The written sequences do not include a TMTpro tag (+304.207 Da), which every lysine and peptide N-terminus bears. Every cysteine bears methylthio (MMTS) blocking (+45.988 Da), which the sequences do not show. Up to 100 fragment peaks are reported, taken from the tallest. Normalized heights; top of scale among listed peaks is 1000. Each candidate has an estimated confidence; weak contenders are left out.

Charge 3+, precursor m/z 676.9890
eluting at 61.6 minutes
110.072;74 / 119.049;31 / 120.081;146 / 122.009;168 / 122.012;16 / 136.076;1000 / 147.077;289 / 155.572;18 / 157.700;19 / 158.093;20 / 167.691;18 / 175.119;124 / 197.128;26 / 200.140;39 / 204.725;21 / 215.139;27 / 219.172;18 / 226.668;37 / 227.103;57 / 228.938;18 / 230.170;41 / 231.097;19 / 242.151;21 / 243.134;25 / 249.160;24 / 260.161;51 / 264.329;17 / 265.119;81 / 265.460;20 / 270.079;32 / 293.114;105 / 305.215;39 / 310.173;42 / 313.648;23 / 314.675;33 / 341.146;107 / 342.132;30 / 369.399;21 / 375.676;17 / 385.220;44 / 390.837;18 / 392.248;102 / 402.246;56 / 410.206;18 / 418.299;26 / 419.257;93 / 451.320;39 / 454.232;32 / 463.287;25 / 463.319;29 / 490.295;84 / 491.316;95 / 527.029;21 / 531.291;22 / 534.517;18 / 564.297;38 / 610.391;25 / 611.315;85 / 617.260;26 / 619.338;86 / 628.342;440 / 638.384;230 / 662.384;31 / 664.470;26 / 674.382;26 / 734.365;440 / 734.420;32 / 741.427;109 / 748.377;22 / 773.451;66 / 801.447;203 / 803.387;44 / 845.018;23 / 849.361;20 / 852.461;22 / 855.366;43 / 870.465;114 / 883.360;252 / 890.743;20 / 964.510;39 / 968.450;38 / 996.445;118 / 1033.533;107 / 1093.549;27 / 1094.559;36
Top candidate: NAEDCLYELPENIR (firm)
Calculated monoisotopic mass: 2027.9617 Da; Precursor error: -8.1 ppm; Matched intensity: 59%; Bonds covered: 12 of 13; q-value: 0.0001; Protein's organism: Homo sapiens; Neutral mass: 2027.945 Da
Fragment annotation: 136.08 immonium Y; 158.09 y1-NH3; 175.12 y1; 215.14 internal EL-CO; 227.10 internal PE; 243.13 internal EL; 265.12 internal YE-CO; 293.11 internal YE; 305.22 intact tag; 314.68 y5^2; 341.15 internal PEN; 385.22 y3-NH3; 402.25 y3; 419.26 b1; 454.23 internal LPEN; 490.30 b2; 531.29 y4; 611.32 y5-NH3; 619.34 b3; 628.34 y5; 734.37 b4; 741.43 y6; 852.46 y7-H2O; 855.37 a5; 870.47 y7; 883.36 b5; 968.45 a6; 996.45 b6; 1033.53 y8

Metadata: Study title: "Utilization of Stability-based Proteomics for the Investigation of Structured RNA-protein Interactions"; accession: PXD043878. The sample is from Homo sapiens. The sample: strain: LNCaP; material: nuclear lysate. Cleaved with trypsin. Fragmentation: HCD; instrument: Orbitrap Exploris 480.